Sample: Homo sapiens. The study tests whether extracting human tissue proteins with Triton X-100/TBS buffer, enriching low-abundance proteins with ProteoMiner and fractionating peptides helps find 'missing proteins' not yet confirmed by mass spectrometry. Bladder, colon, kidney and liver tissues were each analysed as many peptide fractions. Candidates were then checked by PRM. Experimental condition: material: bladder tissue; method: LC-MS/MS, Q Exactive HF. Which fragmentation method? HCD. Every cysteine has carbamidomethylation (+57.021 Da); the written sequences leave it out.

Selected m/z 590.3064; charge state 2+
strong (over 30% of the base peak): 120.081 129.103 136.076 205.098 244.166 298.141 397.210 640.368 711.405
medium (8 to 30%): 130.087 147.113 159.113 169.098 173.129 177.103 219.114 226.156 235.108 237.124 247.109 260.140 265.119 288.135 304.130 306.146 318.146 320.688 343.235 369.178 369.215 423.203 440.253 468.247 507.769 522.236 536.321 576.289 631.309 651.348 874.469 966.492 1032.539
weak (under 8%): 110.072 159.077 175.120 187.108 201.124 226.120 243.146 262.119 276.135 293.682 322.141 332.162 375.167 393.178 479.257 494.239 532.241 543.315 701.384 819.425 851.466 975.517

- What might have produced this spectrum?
  #1 FGTYAPAEVPK | 99%

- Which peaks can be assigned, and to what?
  147.11 y1
244.17 y2
343.24 y3
543.32 y5
640.37 y6
320.69 y6(2+)
711.41 y7
874.47 y8
975.52 y9
1032.54 y10
205.10 b2
306.15 b3
129.10 y1-18
130.09 y1-17
226.16 y2-18
479.26 y9-18(2+)
507.77 y10-18(2+)
288.14 b3-18
522.24 b5-18
177.10 a2
159.08 GT internal
169.10 AP internal
235.11 YA internal
237.12 TY-28 internal
247.11 TY-18 internal
265.12 TY internal
298.14 PAE internal
304.13 GTY-18 internal
322.14 GTY internal
332.16 YAP internal
369.18 APAE internal
393.18 GTYA internal
397.21 PAEV internal
120.08 immonium F
136.08 immonium Y

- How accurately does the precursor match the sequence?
  Calc. m/z 590.3059, error +0.9 ppm.

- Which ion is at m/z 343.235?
  Peak at m/z 343.235, assigned y3: the last 3 residues (VPK), charge 1+.